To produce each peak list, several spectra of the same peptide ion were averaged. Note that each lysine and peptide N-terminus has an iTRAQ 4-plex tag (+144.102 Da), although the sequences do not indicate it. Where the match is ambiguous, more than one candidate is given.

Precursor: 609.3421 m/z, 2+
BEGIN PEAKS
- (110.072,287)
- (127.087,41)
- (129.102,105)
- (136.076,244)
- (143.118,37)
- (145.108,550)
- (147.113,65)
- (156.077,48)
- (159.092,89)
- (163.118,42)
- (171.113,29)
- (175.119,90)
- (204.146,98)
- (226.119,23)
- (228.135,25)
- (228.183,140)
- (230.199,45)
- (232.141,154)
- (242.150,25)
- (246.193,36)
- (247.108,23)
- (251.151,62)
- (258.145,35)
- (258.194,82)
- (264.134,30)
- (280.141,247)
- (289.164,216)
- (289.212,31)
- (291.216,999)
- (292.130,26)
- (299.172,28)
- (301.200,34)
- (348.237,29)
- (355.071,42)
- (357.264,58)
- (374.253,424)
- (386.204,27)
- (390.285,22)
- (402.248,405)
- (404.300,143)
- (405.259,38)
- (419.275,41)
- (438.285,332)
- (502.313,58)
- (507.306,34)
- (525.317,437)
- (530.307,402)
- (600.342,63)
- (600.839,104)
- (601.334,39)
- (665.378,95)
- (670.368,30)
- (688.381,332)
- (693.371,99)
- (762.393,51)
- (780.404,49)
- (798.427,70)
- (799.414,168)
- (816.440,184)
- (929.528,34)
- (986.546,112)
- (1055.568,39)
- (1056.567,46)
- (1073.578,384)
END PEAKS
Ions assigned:
y1: 291.216
intact tag: 145.108
y3: 525.317
a3: 374.253
b3: 402.248
b4: 530.307
y2: 438.285
y4: 688.381
imm. Y: 136.076
b2: 289.164
y5: 816.440
y5-NH3: 799.414
b1: 232.141
y7: 986.546
b5: 693.371
a1: 204.146
a5: 665.378
y5-H2O: 798.427
precursor-H2O++: 600.342
a4: 502.313
b6-H2O: 762.393
b6: 780.404
internal GI-CO: 143.118
y3-H2O: 507.306
y6: 929.528
y4-H2O: 670.368
internal QY-CO: 264.134
internal GI: 171.113
internal GIQ: 299.172
internal QY: 292.130
internal IQ: 242.150
Best hit: SGIQYSFK
Confidence: very high, 99%
Mods: only the fixed ones
Calculated mass: 1216.6696 Da
Intensity explained: 69%
Bond coverage: 7 of 7

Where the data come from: Source species: Plasmodium falciparum. The experiment used HCD for fragmentation.